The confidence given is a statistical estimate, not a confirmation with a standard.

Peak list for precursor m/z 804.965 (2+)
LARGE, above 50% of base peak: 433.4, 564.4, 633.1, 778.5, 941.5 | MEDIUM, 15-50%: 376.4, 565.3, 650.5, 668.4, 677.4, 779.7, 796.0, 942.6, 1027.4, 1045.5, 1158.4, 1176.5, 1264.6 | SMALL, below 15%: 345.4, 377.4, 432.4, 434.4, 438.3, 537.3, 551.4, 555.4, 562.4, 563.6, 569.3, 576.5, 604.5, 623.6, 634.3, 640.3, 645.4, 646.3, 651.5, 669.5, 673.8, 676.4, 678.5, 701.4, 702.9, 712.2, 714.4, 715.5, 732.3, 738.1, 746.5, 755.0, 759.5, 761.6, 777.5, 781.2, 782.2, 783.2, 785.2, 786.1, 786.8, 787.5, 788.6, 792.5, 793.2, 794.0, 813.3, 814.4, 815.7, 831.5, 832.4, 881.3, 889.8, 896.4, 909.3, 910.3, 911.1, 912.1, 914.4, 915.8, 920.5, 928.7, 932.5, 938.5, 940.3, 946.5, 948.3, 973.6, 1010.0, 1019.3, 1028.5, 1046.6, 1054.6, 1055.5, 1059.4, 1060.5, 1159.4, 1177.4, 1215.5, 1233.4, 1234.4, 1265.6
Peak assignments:
- y2, 433.4
- y3, 564.4
- y9++, 633.1
- y6, 941.5
- y5, 778.5
- precursor-H2O++, 796.0
- y4, 677.4
- y6 isotope, 942.6
- y1, 376.4
- b10, 1045.5
- b7, 668.4
- y3 isotope, 565.3
- y5 isotope, 779.7
- b8, 831.5
- y7, 1054.6
- y10++, 676.4
- b10 isotope, 1046.6
- y2 isotope, 434.4
- b9-H2O, 914.4
- b9, 932.5
- b6, 555.4
- y4 isotope, 678.5
- b7 isotope, 669.5
- y7 isotope, 1055.5
- b8 isotope, 832.4
- b6-H2O, 537.3
- y1 isotope, 377.4
Top hit: VSASPLLYTLMGK[TMT6plex], 99%
Modified residues: a TMT 6/10/11-plex tag on K13
Calculated monoisotopic mass: 1607.9160 Da
Cleavages seen: 9 of 12
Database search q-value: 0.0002
Protein match: Transferrin receptor protein 1 (Tfrc, Q62351)
Residues: 499-511
Observed mass: 1607.915 Da
Residues whose order the peaks leave open: V1-A3, P5-L6

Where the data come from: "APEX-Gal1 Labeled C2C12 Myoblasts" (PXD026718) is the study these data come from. This one is from Mus musculus. The sample: strain: C2C12; material: myoblast cells; treatment: APEX-galectin-1 proximity labeling; extract: streptavidin enrichment of biotinylated proteins. The peptides result from digestion with trypsin. Setup: Orbitrap Fusion, CID. Fragment masses are of low resolution, good to about 0.5 m/z.